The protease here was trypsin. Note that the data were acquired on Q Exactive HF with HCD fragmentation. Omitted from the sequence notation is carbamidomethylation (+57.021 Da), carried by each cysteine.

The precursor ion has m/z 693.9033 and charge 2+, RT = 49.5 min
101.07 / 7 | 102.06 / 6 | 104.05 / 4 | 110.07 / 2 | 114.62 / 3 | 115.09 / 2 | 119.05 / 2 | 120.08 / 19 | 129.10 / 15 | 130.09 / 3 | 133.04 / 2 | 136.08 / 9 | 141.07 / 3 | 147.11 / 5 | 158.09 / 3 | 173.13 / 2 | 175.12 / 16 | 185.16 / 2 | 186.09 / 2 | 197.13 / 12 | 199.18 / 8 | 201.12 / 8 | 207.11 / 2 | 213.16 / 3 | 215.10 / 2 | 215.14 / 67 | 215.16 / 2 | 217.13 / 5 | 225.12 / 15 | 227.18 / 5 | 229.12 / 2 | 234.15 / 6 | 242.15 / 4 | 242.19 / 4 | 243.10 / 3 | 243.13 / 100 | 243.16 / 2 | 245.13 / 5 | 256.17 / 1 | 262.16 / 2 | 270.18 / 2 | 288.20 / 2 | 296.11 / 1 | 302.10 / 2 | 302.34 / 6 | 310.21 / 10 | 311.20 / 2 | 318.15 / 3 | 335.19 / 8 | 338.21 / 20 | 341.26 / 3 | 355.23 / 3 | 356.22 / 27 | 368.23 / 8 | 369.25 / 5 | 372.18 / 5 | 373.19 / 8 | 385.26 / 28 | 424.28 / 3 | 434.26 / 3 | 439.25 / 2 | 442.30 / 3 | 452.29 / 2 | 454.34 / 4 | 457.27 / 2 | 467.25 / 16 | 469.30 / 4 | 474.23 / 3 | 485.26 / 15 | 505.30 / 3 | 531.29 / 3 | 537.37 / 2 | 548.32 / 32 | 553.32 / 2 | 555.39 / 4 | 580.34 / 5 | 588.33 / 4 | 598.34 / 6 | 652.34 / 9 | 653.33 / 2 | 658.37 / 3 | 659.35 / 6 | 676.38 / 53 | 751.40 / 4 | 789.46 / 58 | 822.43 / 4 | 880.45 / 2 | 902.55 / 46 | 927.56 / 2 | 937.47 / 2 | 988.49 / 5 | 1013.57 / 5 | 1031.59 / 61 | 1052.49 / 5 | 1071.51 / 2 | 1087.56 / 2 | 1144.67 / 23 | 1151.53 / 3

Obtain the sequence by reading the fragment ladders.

The precursor ion (m/z 693.9033, charge 2+) has a neutral mass of 1385.792 Da.

y-ion series, C-terminus onward, starting at 19.018 (water plus a proton):
y1 175.12: +156.10 = R
y2 288.20: +113.08 = L/I
y3 385.26: +97.06 = P
y4 548.32: +163.06 = Y
y5 676.38: +128.06 = Q
y6 789.46: +113.08 = L/I
y7 902.55: +113.09 = L/I
y8 1031.59: +129.04 = E
y9 1144.67: +113.08 = L/I
Mass difference, last y ion to MH+: 242.13 = a mass that would fit E + L/I, or K + N

b series from the N-terminal end, starting value H+ (1.007):
b2 243.13: +242.12 = a mass that would fit E + L/I, or K + N
b3 356.22: +113.09 = L/I
b4 485.26: +129.04 = E
b5 598.34: +113.08 = L/I

Combined: (242.12 Da)LELLQYPLR. These steps give only the mass of each gap. Any L could be I.

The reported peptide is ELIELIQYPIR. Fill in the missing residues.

242.12: EL, 242.127 by calculation
The peptide's calculated mass is 1385.792 Da.

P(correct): 99%
Matched peaks:
101.07  imm. Q
102.06  a1
136.08  imm. Y
158.09  y1-NH3
175.12  y1
199.18  internal LI-CO
215.14  a2
225.12  b2-H2O
227.18  internal LI
242.15  internal IQ
243.13  b2
288.20  y2
338.21  b3-H2O
355.23  internal LIQ
356.22  b3
368.23  y3-NH3
385.26  y3
457.27  a4
467.25  b4-H2O
469.30  internal LIEL
485.26  b4
531.29  y4-NH3
548.32  y4
580.34  b5-H2O
598.34  b5
659.35  y5-NH3
676.38  y5
789.46  y6
902.55  y7
1031.59  y8
1144.67  y9
Another precursor seems to contribute: LKVLTPFQVDDAVM[+15.9949]AVTSK [z=3] - y1 147.11, y2 234.15, b2 242.19, y3 335.19, b3 341.26, y4 434.26, b4 454.34, y5 505.30, b5 555.39, y6 652.34, y7 751.40, y8 822.43, b8 927.56, y9 937.47, y10 1052.49